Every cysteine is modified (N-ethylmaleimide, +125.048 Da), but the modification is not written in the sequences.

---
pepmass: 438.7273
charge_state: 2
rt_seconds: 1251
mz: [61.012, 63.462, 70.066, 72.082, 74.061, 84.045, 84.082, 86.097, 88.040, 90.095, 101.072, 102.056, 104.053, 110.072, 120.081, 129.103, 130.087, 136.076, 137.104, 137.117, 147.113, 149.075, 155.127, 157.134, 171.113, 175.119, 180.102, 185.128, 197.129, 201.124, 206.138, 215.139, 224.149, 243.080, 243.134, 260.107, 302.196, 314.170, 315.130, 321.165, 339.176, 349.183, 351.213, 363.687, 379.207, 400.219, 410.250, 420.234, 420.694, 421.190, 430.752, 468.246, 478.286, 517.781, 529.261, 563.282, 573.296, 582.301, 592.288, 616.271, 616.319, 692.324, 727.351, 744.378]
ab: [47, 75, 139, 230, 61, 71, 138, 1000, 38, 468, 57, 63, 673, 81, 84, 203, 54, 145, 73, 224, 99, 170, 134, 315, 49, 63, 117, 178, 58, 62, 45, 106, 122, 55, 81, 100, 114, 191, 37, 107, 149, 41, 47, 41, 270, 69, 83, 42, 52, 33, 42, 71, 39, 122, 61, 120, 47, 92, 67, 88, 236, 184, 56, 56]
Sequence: AIYEQSR(+10.01)
Match confidence: 0.65
Precursor neutral mass: 875.440 Da
Matched peaks: 84.05 -> imm E-H2O, 86.10 -> imm L/I, 101.07 -> imm Q, 102.06 -> imm E, 136.08 -> imm Y, 157.13 -> a2, 185.13 -> b2, 400.22 -> y3, 529.26 -> y4, 692.32 -> b6

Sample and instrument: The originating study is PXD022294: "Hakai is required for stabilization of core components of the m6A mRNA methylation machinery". Organism: Drosophila melanogaster. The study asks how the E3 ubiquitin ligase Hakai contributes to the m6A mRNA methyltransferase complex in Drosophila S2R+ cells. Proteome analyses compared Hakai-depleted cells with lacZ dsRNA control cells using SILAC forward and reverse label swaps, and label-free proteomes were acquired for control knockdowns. Recorded for this sample: strain: S2R+; material: cells; silac mix: Hakai knockdown (heavy) vs lacZ control knockdown (light), forward. The digesting enzyme was trypsin. These are HCD spectra acquired on Q Exactive Plus.